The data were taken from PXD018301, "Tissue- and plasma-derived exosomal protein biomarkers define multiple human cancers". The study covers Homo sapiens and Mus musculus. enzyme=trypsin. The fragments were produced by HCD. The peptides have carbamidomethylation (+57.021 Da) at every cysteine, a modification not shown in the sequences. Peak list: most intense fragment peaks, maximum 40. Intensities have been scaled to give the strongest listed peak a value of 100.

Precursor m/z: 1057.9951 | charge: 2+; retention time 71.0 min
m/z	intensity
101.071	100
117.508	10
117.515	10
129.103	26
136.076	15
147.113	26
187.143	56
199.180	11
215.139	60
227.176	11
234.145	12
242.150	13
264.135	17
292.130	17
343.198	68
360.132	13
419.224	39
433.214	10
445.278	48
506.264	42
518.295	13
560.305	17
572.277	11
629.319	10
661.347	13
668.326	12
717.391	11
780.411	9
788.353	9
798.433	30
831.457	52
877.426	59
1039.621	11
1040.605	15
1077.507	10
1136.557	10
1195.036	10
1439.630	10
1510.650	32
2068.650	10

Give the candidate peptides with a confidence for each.
TLQYVADSCTVCAQVNASK [0.99]

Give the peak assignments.
101.071 -> Imm-Q | 129.103 -> y1-H2O | 136.076 -> Imm-Y | 147.113 -> y1 | 187.143 -> a2 | 215.139 -> b2 | 234.145 -> y2 | 242.150 -> int LQ | 264.135 -> int QY-CO | 292.130 -> int QY | 343.198 -> b3 | 360.132 -> int CAQ | 419.224 -> y4 | 506.264 -> b4 | 518.295 -> y5 | 629.319 -> y6-NH3 | 717.391 -> y7 | 877.426 -> y8 | 1439.630 -> y13 | 1510.650 -> y14

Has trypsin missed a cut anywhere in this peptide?
Missed sites: 0.